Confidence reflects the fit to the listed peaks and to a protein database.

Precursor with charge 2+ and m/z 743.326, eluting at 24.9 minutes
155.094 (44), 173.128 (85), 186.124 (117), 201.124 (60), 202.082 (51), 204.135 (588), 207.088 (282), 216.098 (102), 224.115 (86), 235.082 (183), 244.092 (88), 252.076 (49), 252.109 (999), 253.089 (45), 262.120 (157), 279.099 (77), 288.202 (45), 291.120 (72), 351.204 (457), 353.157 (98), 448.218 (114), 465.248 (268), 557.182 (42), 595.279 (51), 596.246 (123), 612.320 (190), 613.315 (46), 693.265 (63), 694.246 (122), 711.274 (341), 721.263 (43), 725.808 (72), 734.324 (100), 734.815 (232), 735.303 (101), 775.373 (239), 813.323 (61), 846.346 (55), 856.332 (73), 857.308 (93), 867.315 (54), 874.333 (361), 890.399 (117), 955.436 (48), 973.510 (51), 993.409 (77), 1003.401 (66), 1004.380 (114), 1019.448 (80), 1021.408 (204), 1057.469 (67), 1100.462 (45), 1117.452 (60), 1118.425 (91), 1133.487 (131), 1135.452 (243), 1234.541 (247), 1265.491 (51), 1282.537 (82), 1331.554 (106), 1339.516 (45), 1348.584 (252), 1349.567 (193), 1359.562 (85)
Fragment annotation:
* 204.14 = y2
* 351.20 = y3
* 465.25 = y4
* 612.32 = y5
* 775.37 = y6
* 890.40 = y7
* 1019.45 = y8
* 1133.49 = y9
* 1234.54 = y10
* 1348.58 = y11
* 252.11 = b2
* 353.16 = b3
* 596.25 = b5
* 711.27 = b6
* 874.33 = b7
* 1021.41 = b8
* 1135.45 = b9
* 1282.54 = b10
* 1339.52 = b11
* 186.12 = y2-H2O
* 448.22 = y4-NH3
* 595.28 = y5-NH3
* 1331.55 = y11-NH3
* 235.08 = b2-NH3
* 693.27 = b6-H2O
* 694.25 = b6-NH3
* 856.33 = b7-H2O
* 857.31 = b7-NH3
* 1003.40 = b8-H2O
* 1004.38 = b8-NH3
* 1117.45 = b9-H2O
* 1118.43 = b9-NH3
* 1265.49 = b10-NH3
* 224.12 = a2
* 846.35 = a7
* 993.41 = a8
* 734.32 = precursor-H2O^2
* 734.82 = precursor-NH3^2
* 216.10 = int(NT)
* 244.09 = int(NE)
* 262.12 = int(FN)
* 279.10 = int(DY)
Best match: HNTNEDYFNFGK
Chance of being right: 99%
Close rivals: none in contention
PTMs: none; Formula: C66H88N18O22; Calculated monoisotopic mass: 1484.6321 Da; Observed mass: 1484.637 Da; Order not fixed by the main ion series: none

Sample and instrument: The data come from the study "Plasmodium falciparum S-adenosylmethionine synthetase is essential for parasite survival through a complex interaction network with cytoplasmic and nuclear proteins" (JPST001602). Recorded for this sample: organism: Plasmodium falciparum; strain: NF54; extract: streptavidin pull-down of biotinylated proteins; method: nanoLC-MS/MS Orbitrap Exploris 480 DDA positive mode. For digestion, trypsin was used. Precursors were fragmented using HCD.